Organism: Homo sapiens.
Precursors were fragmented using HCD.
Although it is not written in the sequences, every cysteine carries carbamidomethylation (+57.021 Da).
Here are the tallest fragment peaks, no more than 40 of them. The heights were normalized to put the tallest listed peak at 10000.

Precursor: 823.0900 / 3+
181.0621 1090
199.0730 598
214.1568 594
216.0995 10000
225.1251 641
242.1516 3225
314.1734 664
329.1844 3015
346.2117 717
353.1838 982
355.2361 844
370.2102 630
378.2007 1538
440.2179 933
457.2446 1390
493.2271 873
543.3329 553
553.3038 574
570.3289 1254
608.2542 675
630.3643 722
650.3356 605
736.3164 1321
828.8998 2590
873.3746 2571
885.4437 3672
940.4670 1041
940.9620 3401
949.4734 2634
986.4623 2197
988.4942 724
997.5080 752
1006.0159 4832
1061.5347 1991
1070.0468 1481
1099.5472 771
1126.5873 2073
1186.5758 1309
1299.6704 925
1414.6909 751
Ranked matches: {"SQLQLQLNQDLSILHQDDGSSK": "confident, 99%"}
PTMs: none
Formula: C103H171N31O39
Precursor mass error: +5.3 ppm
Backbone bonds with an ion: 16 of 21
From protein: Homeobox protein PKNOX1 (PKNOX1, P55347)
Position in protein: 239-260
What each peak is:
181.0621 1090 [n/a]
199.0730 598 [b2-NH3]
214.1568 594 [int QL-CO]
216.0995 10000 [b2]
225.1251 641 [n/a]
242.1516 3225 [int QL]
314.1734 664 [n/a]
329.1844 3015 [b3]
346.2117 717 [n/a]
353.1838 982 [n/a]
355.2361 844 [int LQL]
370.2102 630 [int QLQ]
378.2007 1538 [y4]
440.2179 933 [b4-NH3]
457.2446 1390 [b4]
493.2271 873 [y5]
543.3329 553 [n/a]
553.3038 574 [b5-NH3]
570.3289 1254 [b5]
608.2542 675 [y6]
630.3643 722 [n/a]
650.3356 605 [y12^2+]
736.3164 1321 [y7]
828.8998 2590 [y15^2+]
873.3746 2571 [y8]
885.4437 3672 [y16^2+]
940.4670 1041 [y17-H2O^2+]
940.9620 3401 [y17-NH3^2+]
949.4734 2634 [y17^2+]
986.4623 2197 [y9]
988.4942 724 [n/a]
997.5080 752 [y18-NH3^2+]
1006.0159 4832 [y18^2+]
1061.5347 1991 [y19-NH3^2+]
1070.0468 1481 [y19^2+]
1099.5472 771 [y10]
1126.5873 2073 [y20^2+]
1186.5758 1309 [y11]
1299.6704 925 [y12]
1414.6909 751 [y13]